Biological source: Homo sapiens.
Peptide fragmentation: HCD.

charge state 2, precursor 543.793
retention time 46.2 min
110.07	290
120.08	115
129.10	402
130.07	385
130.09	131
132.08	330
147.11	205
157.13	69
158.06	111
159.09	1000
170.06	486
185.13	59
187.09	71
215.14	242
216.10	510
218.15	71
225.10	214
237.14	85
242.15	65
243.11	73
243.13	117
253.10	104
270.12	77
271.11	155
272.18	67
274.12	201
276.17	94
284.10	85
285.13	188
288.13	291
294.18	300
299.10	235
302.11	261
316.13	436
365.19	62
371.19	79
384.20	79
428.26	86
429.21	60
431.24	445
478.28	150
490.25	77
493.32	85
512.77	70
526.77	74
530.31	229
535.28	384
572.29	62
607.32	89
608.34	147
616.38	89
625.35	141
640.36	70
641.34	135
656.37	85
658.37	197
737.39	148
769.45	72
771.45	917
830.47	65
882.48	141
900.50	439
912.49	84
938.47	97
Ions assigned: y1 (147.11); y2 (294.18); y3 (431.24); y4 (530.31); y5 (658.37); y6 (771.45); y7 (900.50); b2 (316.13); b3 (429.21); y1-H2O (129.10); y1-NH3 (130.09); y2-H2O (276.17); y5-NH3 (641.34); y7-H2O (882.48); a2 (288.13); p-NH3^2 (535.28); internal EL-CO (215.14); internal VH (237.14); internal LQ (242.15); internal EL (243.13); internal HF (285.13); internal QVH (365.19); internal ELQ (371.19); internal VHF (384.20); internal LQVH (478.28); imm H (110.07); imm F (120.08); imm W (159.09)
Leading candidate: WELQVHFK
Chance of being right: 99%
Matched intensity: 59%
Cleavages seen: 7 of 7
Species: Homo sapiens
Residues the ladder does not order: none